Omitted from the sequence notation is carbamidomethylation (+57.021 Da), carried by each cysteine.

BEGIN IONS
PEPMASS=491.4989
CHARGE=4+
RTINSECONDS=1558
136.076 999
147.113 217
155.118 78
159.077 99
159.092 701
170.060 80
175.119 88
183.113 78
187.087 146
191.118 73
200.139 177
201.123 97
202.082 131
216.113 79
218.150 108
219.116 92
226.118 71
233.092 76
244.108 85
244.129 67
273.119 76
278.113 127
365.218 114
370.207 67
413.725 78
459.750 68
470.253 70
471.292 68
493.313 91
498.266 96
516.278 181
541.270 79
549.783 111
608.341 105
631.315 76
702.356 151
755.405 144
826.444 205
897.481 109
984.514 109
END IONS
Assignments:
mz,ion
147.113,y1 +K
218.150,y2 +A
365.218,y3 +F
183.113,y3(2+)
493.313,y4 +K
608.341,y5 +D
755.405,y6 +F
826.444,y7 +A
413.725,y7(2+)
897.481,y8 +A
984.514,y9 +S
549.783,y10(2+) +N
631.315,y11(2+) +Y
516.278,b6
702.356,b7 +W
200.139,y2-H2O
201.123,y2-NH3
541.270,y10-NH3(2+)
370.207,b4-H2O
498.266,b6-H2O
159.077,int TG
202.082,int NS
216.113,int GW-CO
244.108,int GW
244.129,int DK
273.119,int NSA
278.113,int YN
136.076,immonium Y
159.092,immonium W
ID: KTGTAGWYNSAAFDKFAK
Confidence: 99%
Other candidates: none in contention
PTMs: none; Calculated mass: 1961.9636 Da; Mass error: +1.5 ppm; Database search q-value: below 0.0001; Taxon: Aliivibrio salmonicida; Order taken from the database: K1-G6

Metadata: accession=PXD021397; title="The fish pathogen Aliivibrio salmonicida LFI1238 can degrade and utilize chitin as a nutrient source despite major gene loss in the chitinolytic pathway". Material from Aliivibrio salmonicida LFI1238 was analysed. Sample conditions: strain: LFI1238; medium: minimal medium with 1% beta-chitin as sole carbon source; time: mid-exponential phase. The sample was digested using trypsin. Mass spectrometer Q Exactive, fragmentation HCD.